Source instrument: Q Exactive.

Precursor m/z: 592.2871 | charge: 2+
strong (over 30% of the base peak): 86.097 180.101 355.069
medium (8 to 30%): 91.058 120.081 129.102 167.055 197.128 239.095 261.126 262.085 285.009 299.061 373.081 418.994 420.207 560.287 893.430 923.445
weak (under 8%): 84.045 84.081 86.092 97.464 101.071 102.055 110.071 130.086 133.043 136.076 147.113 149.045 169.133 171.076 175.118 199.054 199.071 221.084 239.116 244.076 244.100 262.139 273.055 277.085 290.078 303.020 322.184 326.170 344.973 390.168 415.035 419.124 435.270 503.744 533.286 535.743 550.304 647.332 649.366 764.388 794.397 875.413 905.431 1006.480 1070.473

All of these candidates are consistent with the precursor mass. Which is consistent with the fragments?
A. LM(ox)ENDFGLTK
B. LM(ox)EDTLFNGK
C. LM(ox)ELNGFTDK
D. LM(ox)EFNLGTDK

D, which is LM(ox)EFNLGTDK. The number of matched b and y ions is 7 for A, 7 for B, 8 for C and 11 for D.

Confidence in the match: secure
Assigned peaks: 84.045 immonium E-H2O; 84.081 immonium K-NH3; 86.097 immonium L/I; 102.055 immonium E; 120.081 immonium F; 129.102 y1-H2O; 130.086 y1-NH3; 147.113 y1; 197.128 b2-CH4SO; 261.126 b2; 262.139 y2; 326.170 b3-CH4SO; 390.168 b3; 420.207 y4; 503.744 y9-CH4SO^2; 533.286 y5; 535.743 y9^2; 560.287 precursor-CH4SO^2; 647.332 y6; 794.397 y7; 923.445 y8; 1006.480 y9-CH4SO; 1070.473 y9